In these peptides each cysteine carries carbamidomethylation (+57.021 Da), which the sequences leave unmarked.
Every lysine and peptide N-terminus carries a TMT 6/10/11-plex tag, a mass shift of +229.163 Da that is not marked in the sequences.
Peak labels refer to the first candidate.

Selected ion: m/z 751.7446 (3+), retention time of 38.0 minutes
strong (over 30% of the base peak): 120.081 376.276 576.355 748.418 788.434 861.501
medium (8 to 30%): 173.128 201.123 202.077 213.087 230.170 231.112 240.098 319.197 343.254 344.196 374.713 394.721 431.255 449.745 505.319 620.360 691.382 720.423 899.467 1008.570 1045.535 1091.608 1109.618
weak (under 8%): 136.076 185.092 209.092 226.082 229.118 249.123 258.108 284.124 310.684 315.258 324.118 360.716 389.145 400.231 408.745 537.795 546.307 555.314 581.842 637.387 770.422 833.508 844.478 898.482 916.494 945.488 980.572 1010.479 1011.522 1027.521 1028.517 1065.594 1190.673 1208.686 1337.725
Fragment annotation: 376.276 is y1, 505.319 is y2, 576.355 is y3, 691.382 is y4, 788.434 is y5, 394.721 is y5(2+), 916.494 is y6, 1045.535 is y7, 343.254 is b1, 620.360 is b3, 748.418 is b4, 861.501 is b5, 1008.570 is b6, 1109.618 is b7, 1208.686 is b8, 1337.725 is b9, 770.422 is y5-H2O, 898.482 is y6-H2O, 899.467 is y6-NH3, 449.745 is y6-H2O(2+), 1027.521 is y7-H2O, 1028.517 is y7-NH3, 844.478 is b5-NH3, 1091.608 is b7-H2O, 1190.673 is b8-H2O, 315.258 is a1, 720.423 is a4, 833.508 is a5, 980.572 is a6, 173.128 is int. TV-CO, 185.092 is int. PD-CO, 201.123 is int. TV, 213.087 is int. PD, 229.118 is int. VE, 231.112 is int. FT-H2O, 240.098 is int. EQ-H2O, 249.123 is int. FT, 258.108 is int. EQ, 284.124 is int. PDA, 120.081 is immonium F, 136.076 is immonium Y, 230.170 is intact tag
First choice: IYNQLFTVEQPDAEK
Confidence: very strong
Mods: only the fixed ones
Formula: C97[13C]8H163N21[15N]2O31
Calculated monoisotopic mass: 2252.2094 Da
Precursor error: +1.1 ppm
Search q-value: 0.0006

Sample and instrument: The biological source of the sample is Chryseobacterium sp. P567. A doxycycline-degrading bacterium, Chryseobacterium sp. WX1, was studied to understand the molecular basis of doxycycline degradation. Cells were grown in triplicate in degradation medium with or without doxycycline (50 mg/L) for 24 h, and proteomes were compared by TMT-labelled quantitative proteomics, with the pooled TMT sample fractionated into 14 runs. Experimental condition: strain: WX1; material: cells; time: 24 h; medium: doxycycline degradation medium. Peptides were produced with trypsin as the protease. The spectra come from Orbitrap Exploris 480, and fragmentation was by HCD.